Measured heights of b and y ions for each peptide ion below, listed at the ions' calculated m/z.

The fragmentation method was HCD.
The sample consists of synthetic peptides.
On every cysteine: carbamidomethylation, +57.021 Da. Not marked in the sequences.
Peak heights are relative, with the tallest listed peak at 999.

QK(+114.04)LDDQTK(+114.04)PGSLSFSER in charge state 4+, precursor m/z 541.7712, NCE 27
> (175.119,80) = y1
> (196.100,20) = y3++
> (269.635,90) = y4++
> (304.162,30) = y2
> (313.151,80) = y5++
> (371.204,30) = b2
> (391.194,529) = y3
> (484.248,40) = y12+++
> (490.246,250) = y9++
> (538.262,639) = y4
> (593.297,50) = b8++
> (599.315,40) = b4
> (611.315,140) = y10++
> (625.294,999) = y5
> (661.839,80) = y11++
> (713.850,120) = b11++
> (714.342,160) = b5
> (738.378,60) = y6
> (770.392,40) = b12++
> (882.432,90) = y8
> (943.448,110) = b7
> (979.484,130) = y9
> (1185.586,30) = b8

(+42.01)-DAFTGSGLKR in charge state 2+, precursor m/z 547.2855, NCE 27
> (175.119,220) = y1
> (229.082,360) = b2
> (280.679,10) = y5++
> (303.214,60) = y2
> (309.190,80) = y6++
> (359.714,470) = y7++
> (376.150,330) = b3
> (416.298,20) = y3
> (433.248,599) = y8++
> (468.767,999) = y9++
> (473.319,100) = y4
> (477.198,160) = b4
> (560.352,70) = y5
> (617.373,340) = y6
> (718.421,410) = y7
> (865.489,50) = y8

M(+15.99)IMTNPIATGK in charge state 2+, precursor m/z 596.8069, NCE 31
> (147.113,120) = y1
> (204.134,140) = y2
> (261.127,490) = b2
> (305.182,220) = y3
> (350.703,20) = y7++
> (376.219,310) = y4
> (392.167,290) = b3
> (489.303,30) = y5
> (493.215,20) = b4
> (586.356,649) = y6
> (700.399,210) = y7
> (801.446,509) = y8
> (932.487,999) = y9
> (1045.571,80) = y10

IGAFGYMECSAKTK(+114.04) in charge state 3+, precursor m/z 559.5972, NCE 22
> (171.113,230) = b2
> (242.150,230) = b3
> (261.156,140) = y1
> (324.687,50) = y5++
> (362.203,120) = y2
> (389.218,60) = b4
> (404.703,80) = y6++
> (469.224,60) = y7++
> (490.298,110) = y3
> (534.744,200) = y8++
> (561.336,150) = y4
> (609.303,170) = b6
> (616.276,190) = y9++
> (644.787,450) = y10++
> (648.367,350) = y5
> (718.321,400) = y11++
> (740.344,160) = b7
> (753.839,410) = y12++
> (782.350,999) = y13++
> (808.398,260) = y6
> (869.386,110) = b8
> (937.441,170) = y7
> (1068.481,70) = y8

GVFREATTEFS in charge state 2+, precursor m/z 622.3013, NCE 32
> (106.050,50) = y1
> (157.097,30) = b2
> (253.118,280) = y2
> (460.267,40) = b4
> (589.309,40) = b5
> (660.346,100) = b6
> (761.394,140) = b7
> (862.442,160) = b8
> (991.484,999) = b9
> (1087.505,30) = y9
> (1138.553,30) = b10

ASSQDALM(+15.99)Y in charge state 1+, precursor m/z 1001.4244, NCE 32
> (159.076,170) = b2
> (182.081,10) = y1
> (246.108,30) = b3
> (329.117,999) = y2
> (374.167,150) = b4
> (442.201,280) = y3
> (489.194,509) = b5
> (513.238,50) = y4
> (560.231,390) = b6
> (673.315,220) = b7
> (820.351,40) = b8